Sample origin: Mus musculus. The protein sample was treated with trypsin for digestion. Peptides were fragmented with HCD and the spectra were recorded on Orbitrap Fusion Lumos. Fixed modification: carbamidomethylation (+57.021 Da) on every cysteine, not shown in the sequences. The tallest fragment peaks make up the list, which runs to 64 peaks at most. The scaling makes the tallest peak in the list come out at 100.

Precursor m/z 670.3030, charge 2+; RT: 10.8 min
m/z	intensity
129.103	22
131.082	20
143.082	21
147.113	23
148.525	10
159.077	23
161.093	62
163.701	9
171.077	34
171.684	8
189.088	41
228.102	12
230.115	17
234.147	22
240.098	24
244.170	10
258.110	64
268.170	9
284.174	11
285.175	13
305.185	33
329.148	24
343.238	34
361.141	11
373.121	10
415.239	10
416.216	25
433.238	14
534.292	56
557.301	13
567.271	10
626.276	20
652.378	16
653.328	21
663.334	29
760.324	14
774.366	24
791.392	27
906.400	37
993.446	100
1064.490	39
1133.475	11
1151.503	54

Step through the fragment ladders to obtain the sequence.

The precursor is at m/z 670.3030, its charge is 2+, and its neutral mass is 1338.591 Da.

In the y series, reading runs from the C-terminus and begins at water plus a proton (19.018):
y1 147.113: +128.095 = K
y2 234.147: +87.034 = S
y3 305.185: +71.038 = A
y4 433.238: +128.053 = Q
y5 534.292: +101.054 = T
y6 663.334: +129.042 = E
y7 791.392: +128.058 = Q
y8 906.400: +115.008 = D
y9 993.446: +87.046 = S
y10 1064.490: +71.044 = A
y11 1151.503: +87.013 = S
Final y -> MH+: 188.10 = perhaps S + T (order unknown)

Combined: (188.10 Da)SASDQETQASK. These steps give only the mass of each gap.

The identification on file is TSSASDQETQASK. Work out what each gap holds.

Gap 188.10 -> TS (188.080)
Its calculated mass is 1338.590 Da, and the precursor gives 1338.591.

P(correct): 0.99
Fragment assignments: 129.103 y1-H2O+ | 131.082 internal-SA-CO | 147.113 y1+ | 159.077 internal-SA | 161.093 a2+ | 171.077 b2-H2O+ | 189.088 b2+ | 230.115 internal-TQ | 234.147 y2+ | 258.110 b3-H2O+ | 305.185 y3+ | 329.148 b4-H2O+ | 416.216 y4-NH3+ | 433.238 y4+ | 534.292 y5+ | 663.334 y6+ | 774.366 y7-NH3+ | 791.392 y7+ | 906.400 y8+ | 993.446 y9+ | 1064.490 y10+ | 1151.503 y11+